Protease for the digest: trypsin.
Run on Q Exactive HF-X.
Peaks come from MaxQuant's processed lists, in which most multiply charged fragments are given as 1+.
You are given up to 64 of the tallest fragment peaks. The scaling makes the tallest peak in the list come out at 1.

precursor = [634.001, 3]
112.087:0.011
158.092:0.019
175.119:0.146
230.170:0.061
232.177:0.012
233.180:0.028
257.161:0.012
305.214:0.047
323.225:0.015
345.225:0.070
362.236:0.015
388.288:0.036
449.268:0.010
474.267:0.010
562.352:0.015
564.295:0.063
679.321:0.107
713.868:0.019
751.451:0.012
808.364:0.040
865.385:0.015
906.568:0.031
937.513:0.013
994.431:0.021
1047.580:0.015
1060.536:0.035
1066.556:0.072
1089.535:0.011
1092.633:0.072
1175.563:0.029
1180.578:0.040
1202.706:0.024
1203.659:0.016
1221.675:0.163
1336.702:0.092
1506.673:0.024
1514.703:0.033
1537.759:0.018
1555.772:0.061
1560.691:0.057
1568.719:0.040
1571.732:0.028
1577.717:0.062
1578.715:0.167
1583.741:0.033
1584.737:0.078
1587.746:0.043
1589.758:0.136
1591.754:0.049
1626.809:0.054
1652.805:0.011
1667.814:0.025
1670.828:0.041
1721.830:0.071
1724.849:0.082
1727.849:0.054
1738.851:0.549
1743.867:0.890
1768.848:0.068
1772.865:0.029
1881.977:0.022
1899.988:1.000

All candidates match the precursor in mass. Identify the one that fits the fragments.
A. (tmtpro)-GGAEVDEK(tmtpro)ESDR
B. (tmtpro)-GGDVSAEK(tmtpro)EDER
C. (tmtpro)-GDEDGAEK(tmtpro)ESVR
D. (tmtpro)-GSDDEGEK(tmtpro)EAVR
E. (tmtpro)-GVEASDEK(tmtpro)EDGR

Pick D, (tmtpro)-GSDDEGEK(tmtpro)EAVR. b and y ions matched: 2 for A, 2 for B, 3 for C, 17 for D and 2 for E.

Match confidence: 0.99
Ions assigned:
| m/z | ion |
|---|---|
| 175.119 | y1 |
| 345.225 | y3 |
| 474.267 | y4 |
| 906.568 | y5 |
| 1092.633 | y7 |
| 1221.675 | y8 |
| 1336.702 | y9 |
| 362.236 | b1 |
| 449.268 | b2 |
| 564.295 | b3 |
| 679.321 | b4 |
| 808.364 | b5 |
| 865.385 | b6 |
| 994.431 | b7 |
| 713.868 | b8++ |
| 1555.772 | b9 |
| 1626.809 | b10 |
| 158.092 | y1-NH3 |
| 257.161 | y2-NH3 |
| 1203.659 | y8-H2O |
| 1537.759 | b9-H2O |
| 1899.988 | parent |
| 112.087 | imm(R-NH3) |
| 305.214 | tag ion |